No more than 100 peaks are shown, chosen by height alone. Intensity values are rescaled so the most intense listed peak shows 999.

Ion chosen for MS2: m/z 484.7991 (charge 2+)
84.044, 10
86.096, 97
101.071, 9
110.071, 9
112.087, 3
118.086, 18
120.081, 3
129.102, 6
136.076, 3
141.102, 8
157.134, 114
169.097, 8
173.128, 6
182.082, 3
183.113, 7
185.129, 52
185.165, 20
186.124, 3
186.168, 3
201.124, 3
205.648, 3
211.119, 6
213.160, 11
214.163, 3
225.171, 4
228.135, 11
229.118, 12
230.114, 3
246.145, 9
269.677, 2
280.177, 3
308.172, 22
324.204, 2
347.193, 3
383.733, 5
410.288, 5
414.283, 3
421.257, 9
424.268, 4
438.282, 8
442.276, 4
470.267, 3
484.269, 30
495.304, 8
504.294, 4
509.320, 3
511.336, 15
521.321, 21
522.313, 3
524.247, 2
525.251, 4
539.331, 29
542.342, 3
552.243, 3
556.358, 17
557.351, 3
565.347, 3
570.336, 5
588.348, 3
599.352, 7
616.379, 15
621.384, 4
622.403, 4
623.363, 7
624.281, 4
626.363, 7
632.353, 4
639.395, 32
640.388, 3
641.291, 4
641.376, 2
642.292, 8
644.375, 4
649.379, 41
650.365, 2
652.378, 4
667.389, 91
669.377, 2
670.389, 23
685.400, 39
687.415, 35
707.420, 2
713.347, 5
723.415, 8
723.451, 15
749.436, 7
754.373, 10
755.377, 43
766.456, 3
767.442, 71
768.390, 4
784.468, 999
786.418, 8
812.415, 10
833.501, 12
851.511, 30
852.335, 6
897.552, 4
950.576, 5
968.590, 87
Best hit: ALPARLTQV - very high, 99%
Mods: none; Calculated mass: 967.5815 Da; Explained intensity: 77%; Protein's organism: Homo sapiens
Explained peaks: 118.09 is y1, 246.15 is y2, 347.19 is y3, 616.38 is y5, 687.42 is y6, 784.47 is y7, 897.55 is y8, 185.13 is b2, 509.32 is b5, 622.40 is b6, 723.45 is b7, 851.51 is b8, 228.14 is y2-H2O, 229.12 is y2-NH3, 599.35 is y5-NH3, 670.39 is y6-NH3, 766.46 is y7-H2O, 767.44 is y7-NH3, 383.73 is y7-H2O++, 833.50 is b8-H2O, 157.13 is a2, 968.59 is parent, 141.10 is internal PA-CO, 169.10 is internal PA, 230.11 is internal TQ, 438.28 is internal LPAR, 442.28 is internal ARLT, 539.33 is internal PARLT, 667.39 is internal PARLTQ, 84.04 is Imm-Q-NH3, 86.10 is Imm-L/I, 101.07 is Imm-Q, 112.09 is Imm-R-NH3

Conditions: organism=Homo sapiens. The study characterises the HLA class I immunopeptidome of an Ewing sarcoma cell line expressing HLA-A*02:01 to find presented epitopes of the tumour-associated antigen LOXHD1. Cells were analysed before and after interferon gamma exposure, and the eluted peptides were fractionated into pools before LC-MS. Protease: none. The data come from Orbitrap Fusion.